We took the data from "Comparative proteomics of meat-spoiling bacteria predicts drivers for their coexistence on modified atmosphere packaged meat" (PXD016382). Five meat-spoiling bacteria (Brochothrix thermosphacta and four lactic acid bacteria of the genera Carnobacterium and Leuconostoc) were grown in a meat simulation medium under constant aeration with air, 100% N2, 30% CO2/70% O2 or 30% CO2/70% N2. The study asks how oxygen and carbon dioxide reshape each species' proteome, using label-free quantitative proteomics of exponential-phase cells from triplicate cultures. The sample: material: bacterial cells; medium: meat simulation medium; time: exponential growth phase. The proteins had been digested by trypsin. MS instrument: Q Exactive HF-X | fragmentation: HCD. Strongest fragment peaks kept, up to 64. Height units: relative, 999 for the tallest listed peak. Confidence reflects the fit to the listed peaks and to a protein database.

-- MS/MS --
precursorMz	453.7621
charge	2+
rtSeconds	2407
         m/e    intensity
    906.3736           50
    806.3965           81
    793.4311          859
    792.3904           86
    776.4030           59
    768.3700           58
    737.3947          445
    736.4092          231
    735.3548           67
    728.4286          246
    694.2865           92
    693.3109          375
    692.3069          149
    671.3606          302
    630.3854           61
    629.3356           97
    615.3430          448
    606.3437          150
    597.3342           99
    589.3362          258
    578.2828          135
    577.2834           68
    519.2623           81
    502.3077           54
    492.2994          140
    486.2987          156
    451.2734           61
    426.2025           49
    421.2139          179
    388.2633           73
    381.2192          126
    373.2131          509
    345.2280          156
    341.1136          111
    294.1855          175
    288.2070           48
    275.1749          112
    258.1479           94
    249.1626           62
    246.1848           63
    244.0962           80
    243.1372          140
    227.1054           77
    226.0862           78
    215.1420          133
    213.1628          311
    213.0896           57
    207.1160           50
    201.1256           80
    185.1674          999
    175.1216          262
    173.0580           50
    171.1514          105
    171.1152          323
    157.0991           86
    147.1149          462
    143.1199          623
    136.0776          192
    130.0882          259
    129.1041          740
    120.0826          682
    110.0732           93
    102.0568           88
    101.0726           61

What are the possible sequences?
IGYALGNAK (confidence 0.95)

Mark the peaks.
y1-18	129.1041
y1-17	130.0882
imm(Y)	136.0776
a2	143.1199
y1	147.1149
b2	171.1152
y2-17	201.1256
y5	502.3077
b7-18	671.3606
y7	736.4092
y8-17	776.4030
y8	793.4311

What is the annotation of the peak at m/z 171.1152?
The signal at m/z 171.1152 corresponds to b2, namely the first 2 residues (IG), charge 1+.

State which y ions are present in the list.
y1, y5, y7 and y8.